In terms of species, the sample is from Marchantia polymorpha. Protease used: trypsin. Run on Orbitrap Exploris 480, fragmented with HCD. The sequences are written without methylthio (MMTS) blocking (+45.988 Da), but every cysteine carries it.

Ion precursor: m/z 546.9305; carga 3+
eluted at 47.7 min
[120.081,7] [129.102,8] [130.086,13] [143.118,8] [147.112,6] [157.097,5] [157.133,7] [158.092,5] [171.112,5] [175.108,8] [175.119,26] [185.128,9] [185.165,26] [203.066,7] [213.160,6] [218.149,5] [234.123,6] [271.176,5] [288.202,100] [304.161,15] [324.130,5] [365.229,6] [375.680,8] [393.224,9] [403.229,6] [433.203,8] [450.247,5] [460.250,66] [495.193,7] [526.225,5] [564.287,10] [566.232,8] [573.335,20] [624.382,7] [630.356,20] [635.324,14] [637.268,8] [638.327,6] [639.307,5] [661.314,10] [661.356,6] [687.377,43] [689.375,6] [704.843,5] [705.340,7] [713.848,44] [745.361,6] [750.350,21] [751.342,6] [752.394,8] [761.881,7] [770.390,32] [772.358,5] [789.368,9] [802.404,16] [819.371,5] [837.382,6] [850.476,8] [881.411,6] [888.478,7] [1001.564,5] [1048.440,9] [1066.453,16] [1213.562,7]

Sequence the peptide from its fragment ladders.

From precursor m/z 546.9305 and charge 3+, the neutral mass comes to 1637.770 Da.

y series, reading in from the C-terminus, initial value water plus a proton (19.018):
y1 175.119: +156.101 = R
y2 288.202: +113.083 = L/I
y3 403.229: +115.027 = D
y4 460.250: +57.021 = G
y5 573.335: +113.085 = L/I
y6 630.356: +57.021 = G
y7 687.377: +57.021 = G
y8 802.404: +115.027 = D
From the end of the y ladder to the whole peptide (MH+): 836.37 = a stretch of undetermined residues

b ladder from the N-terminus, baseline proton = 1.007:
b2 185.128: +184.121 = possibly A + L/I (order not shown)
b4 393.224: +208.096 = possibly A + H (order not shown)
b5 450.247: +57.023 = G
b? 564.287: +114.040 = possibly N, or G + G
b? 635.324: +71.037 = A
b? 750.350: +115.026 = D
b? 837.382: +87.032 = S
b? 1066.453: +229.071 = possibly D + N (order not shown)

That gives <gap 184.121><gap 208.096>G<gap 114.040>ADSDGGLGDLR; these steps do not settle the rest. Leu and Ile weigh the same, so both are written L.

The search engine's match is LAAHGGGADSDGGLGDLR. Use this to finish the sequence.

Gap 184.121 -> LA (184.121)
Gap 208.096 -> AH (208.096)
Gap 114.040 -> GG (114.043)
Calculated mass 1637.776 Da; observed 1637.770 Da.

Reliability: 99%
What each peak is:
175.119,y1 +R
288.202,y2 +L
403.229,y3 +D
460.250,y4 +G
573.335,y5 +L
630.356,y6 +G
687.377,y7 +G
802.404,y8 +D
185.128,b2 +LA
393.224,b4 +AH
450.247,b5 +G
564.287,b7 +GG
635.324,b8 +A
750.350,b9 +D
375.680,b9²⁺
837.382,b10 +S
1066.453,b13 +DGG
158.092,y1-NH3
271.176,y2-NH3
819.371,b10-H2O
1048.440,b13-H2O
157.133,a2
365.229,a4
143.118,internal-GL-CO
171.112,internal-GL
203.066,internal-DS
Likely co-fragmented peptide: VLGRPTPEQDIEER/3 at m/z 546.95, with b2 213.160, y2 304.161, y3 433.203, b6 624.382, y5 661.314, y6 789.368, b8 850.476, y10 1213.562